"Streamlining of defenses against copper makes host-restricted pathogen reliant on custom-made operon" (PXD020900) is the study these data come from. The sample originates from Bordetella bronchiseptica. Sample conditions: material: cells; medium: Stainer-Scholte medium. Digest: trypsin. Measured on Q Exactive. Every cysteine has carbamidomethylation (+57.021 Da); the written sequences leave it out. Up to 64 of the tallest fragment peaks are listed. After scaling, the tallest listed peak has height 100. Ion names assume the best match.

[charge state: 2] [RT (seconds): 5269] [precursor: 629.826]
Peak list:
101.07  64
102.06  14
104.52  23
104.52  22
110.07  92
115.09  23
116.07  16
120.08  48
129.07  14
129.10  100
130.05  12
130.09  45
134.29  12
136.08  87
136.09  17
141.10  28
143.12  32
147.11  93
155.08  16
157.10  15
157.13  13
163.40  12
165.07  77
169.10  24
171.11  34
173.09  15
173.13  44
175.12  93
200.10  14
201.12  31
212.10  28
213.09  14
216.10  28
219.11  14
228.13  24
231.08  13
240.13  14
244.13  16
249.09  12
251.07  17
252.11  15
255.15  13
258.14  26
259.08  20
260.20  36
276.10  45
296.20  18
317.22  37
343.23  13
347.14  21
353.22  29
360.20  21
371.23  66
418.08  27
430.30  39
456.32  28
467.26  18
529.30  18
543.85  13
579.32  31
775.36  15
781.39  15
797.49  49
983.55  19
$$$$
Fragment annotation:
101.07,Q immonium
129.10,y(1)-H2O
130.09,y(1)-NH3
147.11,y(1)
212.10,b(2)-CH4SO
259.08,b(2)-NH3
260.20,y(2)
276.10,b(2)
347.14,b(3)
797.49,y(8)
983.55,y(10)
Best candidate: M(ox)QADPAVQAALK
Confidence in the match: 0.90
Theoretical neutral mass: 1257.6387 Da | Intensity explained: 27% | Backbone bonds with an ion: 5 of 11 | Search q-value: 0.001 | Species: Bordetella bronchiseptica | Neutral mass: 1257.637 Da | Residues whose order the peaks leave open: M1-Q2, P5-A10